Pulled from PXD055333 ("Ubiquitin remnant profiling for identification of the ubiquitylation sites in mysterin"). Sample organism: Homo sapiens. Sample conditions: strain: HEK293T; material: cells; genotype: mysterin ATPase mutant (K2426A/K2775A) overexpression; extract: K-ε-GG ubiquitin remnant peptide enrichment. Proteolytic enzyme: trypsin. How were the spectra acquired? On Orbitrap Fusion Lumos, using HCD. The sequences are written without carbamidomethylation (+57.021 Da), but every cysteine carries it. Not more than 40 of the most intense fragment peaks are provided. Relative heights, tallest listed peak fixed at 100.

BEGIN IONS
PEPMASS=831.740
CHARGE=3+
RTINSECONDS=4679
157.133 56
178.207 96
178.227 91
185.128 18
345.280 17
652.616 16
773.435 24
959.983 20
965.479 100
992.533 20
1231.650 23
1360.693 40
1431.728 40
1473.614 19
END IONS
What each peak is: [(773.435, "y(6)"), (1231.650, "y(9)"), (1360.693, "y(10)"), (1431.728, "y(11)"), (965.479, "y(15)++"), (185.128, "b(2)"), (157.133, "a(2)")]
Potential peptides:
1) AIYDTPCIQAESEK[GG]WQQALK (0.90)
Mods: a diglycine remnant of ubiquitin on K14 | Monoisotopic mass: 2492.2006 Da | Share of listed intensity explained: 52% | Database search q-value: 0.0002 | Organism: Homo sapiens | Precursor neutral mass: 2492.198 Da